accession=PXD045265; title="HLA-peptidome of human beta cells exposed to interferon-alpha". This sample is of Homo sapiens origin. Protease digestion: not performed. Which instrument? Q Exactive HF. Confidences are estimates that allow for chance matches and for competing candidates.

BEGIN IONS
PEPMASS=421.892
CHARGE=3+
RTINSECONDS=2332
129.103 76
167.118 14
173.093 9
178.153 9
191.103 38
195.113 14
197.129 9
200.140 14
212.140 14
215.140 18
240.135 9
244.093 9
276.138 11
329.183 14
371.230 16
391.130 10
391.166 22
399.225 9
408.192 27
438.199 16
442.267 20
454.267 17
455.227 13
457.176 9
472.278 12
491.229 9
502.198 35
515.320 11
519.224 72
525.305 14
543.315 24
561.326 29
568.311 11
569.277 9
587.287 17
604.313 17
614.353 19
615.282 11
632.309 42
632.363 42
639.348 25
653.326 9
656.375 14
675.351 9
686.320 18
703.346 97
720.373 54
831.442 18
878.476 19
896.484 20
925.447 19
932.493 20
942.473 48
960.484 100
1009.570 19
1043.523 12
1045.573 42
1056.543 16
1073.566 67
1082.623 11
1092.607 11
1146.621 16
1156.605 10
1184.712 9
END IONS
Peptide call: KM[+15.9949]DQLAKELTA
Assignment confidence: near certain
Modified residues: oxidation on M2
Calculated monoisotopic mass: 1262.6540 Da
Explained intensity: 71%
Protein's organism: Homo sapiens
Order not shown by the fragments: K1-M2, T10-A11
Peak identities: 173.093 [y2-18]; 191.103 [y2]; 197.129 [internal LT-18]; 200.140 [internal AK]; 212.140 [b2-64]; 215.140 [internal LT]; 244.093 [internal DQ]; 276.138 [b2]; 329.183 [internal AKE]; 371.230 [internal KEL]; 391.130 [internal M[+15.9949]DQ]; 391.166 [b3]; 442.267 [internal LAKE]; 455.227 [b4-64]; 472.278 [internal KELT]; 491.229 [a4]; 502.198 [b4-17]; 519.224 [b4]; 543.315 [y5-18]; 561.326 [y5]; 568.311 [b5-64]; 604.313 [a5]; 614.353 [y6-18]; 615.282 [b5-17]; 632.309 [b5]; 632.363 [y6]; 639.348 [b6-64]; 675.351 [a6]; 686.320 [b6-17]; 703.346 [b6]; 831.442 [b7]; 896.484 [b8-64]; 932.493 [a8]; 942.473 [b8-18]; 960.484 [b8]; 1009.570 [b9-64]; 1045.573 [a9]; 1056.543 [b9-17]; 1073.566 [b9]; 1156.605 [b10-18]